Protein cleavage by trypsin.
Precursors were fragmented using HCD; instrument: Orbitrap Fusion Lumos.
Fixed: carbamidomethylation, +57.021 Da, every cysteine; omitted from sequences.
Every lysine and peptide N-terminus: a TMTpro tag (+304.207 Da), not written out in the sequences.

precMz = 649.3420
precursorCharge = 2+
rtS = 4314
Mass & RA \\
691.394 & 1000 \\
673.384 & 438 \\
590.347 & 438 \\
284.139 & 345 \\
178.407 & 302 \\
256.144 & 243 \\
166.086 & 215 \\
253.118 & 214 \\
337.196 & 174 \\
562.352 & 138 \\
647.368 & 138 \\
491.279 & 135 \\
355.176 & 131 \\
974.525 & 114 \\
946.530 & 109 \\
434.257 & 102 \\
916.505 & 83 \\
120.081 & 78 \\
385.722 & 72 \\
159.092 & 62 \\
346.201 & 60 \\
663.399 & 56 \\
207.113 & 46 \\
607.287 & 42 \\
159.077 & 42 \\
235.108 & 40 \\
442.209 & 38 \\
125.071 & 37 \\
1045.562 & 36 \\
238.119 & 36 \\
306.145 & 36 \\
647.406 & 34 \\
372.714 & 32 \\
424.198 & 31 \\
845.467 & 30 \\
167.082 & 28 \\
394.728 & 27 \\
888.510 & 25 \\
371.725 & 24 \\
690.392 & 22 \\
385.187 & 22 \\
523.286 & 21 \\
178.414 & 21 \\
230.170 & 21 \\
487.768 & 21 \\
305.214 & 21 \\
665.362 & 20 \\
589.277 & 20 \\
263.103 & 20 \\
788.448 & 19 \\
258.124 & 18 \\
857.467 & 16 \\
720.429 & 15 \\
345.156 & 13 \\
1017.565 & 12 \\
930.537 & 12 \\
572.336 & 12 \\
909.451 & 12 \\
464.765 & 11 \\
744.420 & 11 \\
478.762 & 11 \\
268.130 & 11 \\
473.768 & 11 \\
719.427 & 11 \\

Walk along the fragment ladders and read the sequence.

Converting the precursor at m/z 649.3420 (2+) to neutral mass gives 1296.669 Da.

With water plus a proton (19.018) as the starting point, the y ladder from the C-terminus reads:
y1 166.086: +147.068 = F
y2 253.118: +87.032 = S
y 607.287: +354.169 = an unread stretch
Difference between MH+ and the last y ion: 690.39 = an unread stretch

b series, N-terminal residue first, counted from a proton (1.007):
b1 434.257: +433.250 = E with the terminal +304.21
b2 491.279: +57.022 = G
b3 590.347: +99.068 = V
b4 691.394: +101.047 = T
b5 788.448: +97.054 = P
b6 974.525: +186.077 = W
b7 1045.562: +71.037 = A
From the last b ion up to MH+ less water: 234.10 = a gap that may be A + Y, or F + S, or H + P (this step gives no order)

Matched peptide: EGVTPWASF. Calculated mass: 1296.667 Da.

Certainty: near certain
Fragment ions:
m/z 166.086: y1
m/z 253.118: y2
m/z 607.287: y5
m/z 434.257: b1
m/z 491.279: b2
m/z 590.347: b3
m/z 691.394: b4
m/z 788.448: b5
m/z 974.525: b6
m/z 1045.562: b7
m/z 235.108: y2-18
m/z 306.145: y3-18
m/z 589.277: y5-18
m/z 572.336: b3-18
m/z 673.384: b4-18
m/z 562.352: a3
m/z 663.399: a4
m/z 946.530: a6
m/z 1017.565: a7
m/z 159.077: internal AS
m/z 256.144: internal PW-28
m/z 258.124: internal WA
m/z 284.139: internal PW
m/z 345.156: internal WAS
m/z 355.176: internal PWA
m/z 385.187: internal TPW
m/z 442.209: internal PWAS
m/z 120.081: imm F
m/z 159.092: imm W
m/z 305.214: cleaved tag